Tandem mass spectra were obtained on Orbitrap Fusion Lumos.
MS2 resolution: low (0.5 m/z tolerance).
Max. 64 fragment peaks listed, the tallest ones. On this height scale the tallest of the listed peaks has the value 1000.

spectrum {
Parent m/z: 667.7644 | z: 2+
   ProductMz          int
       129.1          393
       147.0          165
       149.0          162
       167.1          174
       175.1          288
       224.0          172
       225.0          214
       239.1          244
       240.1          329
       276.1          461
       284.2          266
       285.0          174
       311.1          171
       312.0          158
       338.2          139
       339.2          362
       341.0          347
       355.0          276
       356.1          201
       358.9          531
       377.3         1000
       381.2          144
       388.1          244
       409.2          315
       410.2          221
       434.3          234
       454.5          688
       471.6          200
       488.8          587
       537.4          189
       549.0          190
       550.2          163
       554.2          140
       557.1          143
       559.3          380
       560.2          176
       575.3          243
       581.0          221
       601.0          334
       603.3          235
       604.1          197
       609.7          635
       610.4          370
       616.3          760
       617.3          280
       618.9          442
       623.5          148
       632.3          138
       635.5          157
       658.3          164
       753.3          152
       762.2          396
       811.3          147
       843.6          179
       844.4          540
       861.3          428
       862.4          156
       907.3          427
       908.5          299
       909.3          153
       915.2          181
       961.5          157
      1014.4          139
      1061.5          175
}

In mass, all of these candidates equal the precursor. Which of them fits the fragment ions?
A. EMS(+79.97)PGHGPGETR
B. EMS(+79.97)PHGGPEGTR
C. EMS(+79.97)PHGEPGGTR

A, that is, EMS(+79.97)PGHGPGETR. Per candidate, the matched b and y ions number 11 for A, 9 for B and 8 for C.

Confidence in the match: near certain
Ions assigned:
y1	175.1
y2	276.1
y5	559.3
y6	616.3
y7	753.3
y7++	377.3
y9	907.3
y9++	454.5
y11++	603.3
y10-H3PO4++	488.8
b6-H3PO4++	311.1
y3-NH3 or b8-H3PO4++	388.1
a5 or y11-H3PO4++	554.2
parent-H3PO4++	618.9
y5 isotope	560.2
y6 isotope	617.3
y9 isotope	908.5